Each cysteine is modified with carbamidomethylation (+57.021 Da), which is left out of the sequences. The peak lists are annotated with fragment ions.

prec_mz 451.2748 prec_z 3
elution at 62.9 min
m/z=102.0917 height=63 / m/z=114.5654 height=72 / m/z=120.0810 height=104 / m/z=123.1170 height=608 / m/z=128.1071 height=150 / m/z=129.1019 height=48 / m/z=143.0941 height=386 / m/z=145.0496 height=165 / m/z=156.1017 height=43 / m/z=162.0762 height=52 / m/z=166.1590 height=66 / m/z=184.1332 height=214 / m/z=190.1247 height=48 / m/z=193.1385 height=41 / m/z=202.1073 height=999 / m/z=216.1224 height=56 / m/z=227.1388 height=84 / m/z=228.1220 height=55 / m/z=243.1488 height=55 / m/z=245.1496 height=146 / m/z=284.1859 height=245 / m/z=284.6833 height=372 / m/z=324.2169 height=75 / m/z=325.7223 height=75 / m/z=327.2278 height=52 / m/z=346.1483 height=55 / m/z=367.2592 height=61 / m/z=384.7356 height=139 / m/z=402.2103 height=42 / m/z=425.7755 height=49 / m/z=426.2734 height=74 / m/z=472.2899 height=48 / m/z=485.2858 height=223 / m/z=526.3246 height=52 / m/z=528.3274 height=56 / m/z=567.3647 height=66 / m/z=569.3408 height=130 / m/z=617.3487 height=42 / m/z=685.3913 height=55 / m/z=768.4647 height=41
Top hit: no reliable match

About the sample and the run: This one is from Mus musculus. Recorded for this sample: strain: C57BL/6; material: jejunum enterocytes. The proteins had been digested by trypsin. Which fragmentation method? HCD.